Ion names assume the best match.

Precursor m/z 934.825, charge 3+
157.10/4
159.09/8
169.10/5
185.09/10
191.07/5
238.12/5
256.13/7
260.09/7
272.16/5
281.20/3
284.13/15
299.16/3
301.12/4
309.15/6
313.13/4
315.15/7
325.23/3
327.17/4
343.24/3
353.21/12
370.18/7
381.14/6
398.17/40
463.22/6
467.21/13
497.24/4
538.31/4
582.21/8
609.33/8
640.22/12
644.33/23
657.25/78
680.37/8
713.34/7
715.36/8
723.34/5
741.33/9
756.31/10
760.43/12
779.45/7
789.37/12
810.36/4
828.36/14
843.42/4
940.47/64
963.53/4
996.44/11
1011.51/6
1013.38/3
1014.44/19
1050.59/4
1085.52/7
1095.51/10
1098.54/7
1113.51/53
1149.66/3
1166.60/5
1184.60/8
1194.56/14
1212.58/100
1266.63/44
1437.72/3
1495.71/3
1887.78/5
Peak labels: 940.47 [y(10)]; 1266.63 [y(14)]; 644.33 [y(6)]; 715.36 [y(7)]; 1098.54 [y(12)]; 256.13 [int(PAS)]; 1011.51 [y(11)]; 238.12 [int(PAS-18)]; 272.16 [b(3)]; 327.17 [int(APAS)]; 843.42 [y(9)]; 1050.59 [b(13)]; 1149.66 [b(14)]
Call: LASVPAGGAIAAAVTTGGAPASAPGAAPAAEEK
Confidence: very likely, 90%
Other contenders: -
Calculated mass: 2801.4559 Da | Intensity explained: 23% | Backbone bonds with an ion: 10 of 32 | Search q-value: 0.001 | Neutral mass: 2801.453 Da

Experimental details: Sample origin: Acipenser baerii. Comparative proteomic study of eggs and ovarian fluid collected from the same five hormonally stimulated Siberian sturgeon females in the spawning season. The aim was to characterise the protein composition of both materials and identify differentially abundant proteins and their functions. The proteins were cleaved with trypsin. Which instrument? Orbitrap Exploris 480.